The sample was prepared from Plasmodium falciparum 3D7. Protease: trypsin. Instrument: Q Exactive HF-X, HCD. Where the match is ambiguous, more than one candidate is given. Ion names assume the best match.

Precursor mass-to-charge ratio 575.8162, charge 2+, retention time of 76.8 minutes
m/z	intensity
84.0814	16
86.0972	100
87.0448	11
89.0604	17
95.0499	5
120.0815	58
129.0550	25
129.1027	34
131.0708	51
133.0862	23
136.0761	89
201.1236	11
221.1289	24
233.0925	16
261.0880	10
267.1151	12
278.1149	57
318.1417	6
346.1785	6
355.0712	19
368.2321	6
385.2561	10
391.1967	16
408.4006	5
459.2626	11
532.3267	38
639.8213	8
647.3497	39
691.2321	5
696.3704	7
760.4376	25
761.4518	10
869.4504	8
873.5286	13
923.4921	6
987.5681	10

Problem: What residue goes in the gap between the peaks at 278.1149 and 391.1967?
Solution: Peak-to-peak difference 113.0818; matches leucine or isoleucine (L/I), residue mass 113.0841.

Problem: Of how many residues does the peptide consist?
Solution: 9 residues long.

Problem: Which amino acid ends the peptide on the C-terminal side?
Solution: It is arginine (R).

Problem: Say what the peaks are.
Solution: Imm-L/I = 86.10, Imm-F = 120.08, Imm-Y = 136.08, b2-NH3 = 261.09, b2 = 278.11, y3-NH3 = 368.23, y3 = 385.26, b3 = 391.20, y4 = 532.33, y5 = 647.35, y6 = 760.44, y7 = 873.53, y8 = 987.57

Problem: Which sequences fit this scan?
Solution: YNLIDFPLR
Chance of being right: 99%
Competing matches: none close

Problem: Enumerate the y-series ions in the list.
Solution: y3, y4, y5, y6, y7 and y8.

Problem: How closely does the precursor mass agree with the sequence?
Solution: The expected m/z is 575.8164, making the error -0.3 ppm.